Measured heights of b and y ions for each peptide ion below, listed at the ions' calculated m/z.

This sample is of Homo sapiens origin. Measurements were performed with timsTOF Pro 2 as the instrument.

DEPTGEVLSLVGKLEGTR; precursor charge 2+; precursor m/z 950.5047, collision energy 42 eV
333.188 72 y3
443.177 55 b4
575.315 50 y5
629.241 28 b6
728.310 14 b7
760.431 100 y7
841.394 37 b8
859.500 59 y8
1041.510 15 b10
1059.616 50 y10
1140.578 33 b11
1197.600 53 b12

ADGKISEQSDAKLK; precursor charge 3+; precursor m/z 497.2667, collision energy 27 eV
244.093 100 b3
260.197 93 y2
388.292 89 y3
459.329 50 y4
559.806 74 y10^2
574.356 100 y5
623.854 59 y11^2
652.364 93 y12^2
661.388 26 y6
672.344 54 b13^2
701.346 22 b7
709.878 24 y13^2
1005.521 80 y9
1102.501 24 b11

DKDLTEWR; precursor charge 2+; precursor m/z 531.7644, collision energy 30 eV
359.156 100 b3
361.198 21 y2
591.289 45 y4
704.373 94 y5
819.400 15 y6

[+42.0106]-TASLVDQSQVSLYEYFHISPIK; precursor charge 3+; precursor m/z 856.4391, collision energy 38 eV
567.303 88 y9^2
705.377 44 y11^2
844.405 100 b8
1133.591 19 y19^2
1158.564 42 b11
1212.626 21 y21^2
1296.662 68 y10
1434.711 18 b13

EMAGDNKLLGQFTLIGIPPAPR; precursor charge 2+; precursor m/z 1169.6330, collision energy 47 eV
537.314 100 y5
707.420 23 y7
933.588 23 y9
1034.636 50 y10
1366.784 64 y13

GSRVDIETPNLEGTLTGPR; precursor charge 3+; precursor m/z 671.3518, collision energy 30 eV
272.172 18 y2
329.193 42 y3
400.230 28 b4
429.719 42 b8^2
430.241 45 y4
478.246 15 b9^2
515.257 15 b5
535.267 63 b10^2
543.325 9 y5
577.812 59 y11^2
591.809 45 b11^2
628.336 30 y12^2
628.341 20 b6
644.373 41 y6
656.331 59 b12^2
701.394 100 y7
735.365 36 b14^2
757.384 61 b7
830.437 51 y8
858.432 57 b8
943.521 17 y9
1057.564 7 y10
1069.527 24 b10
1154.616 36 y11
1255.664 17 y12
1311.654 8 b12
1469.723 7 b14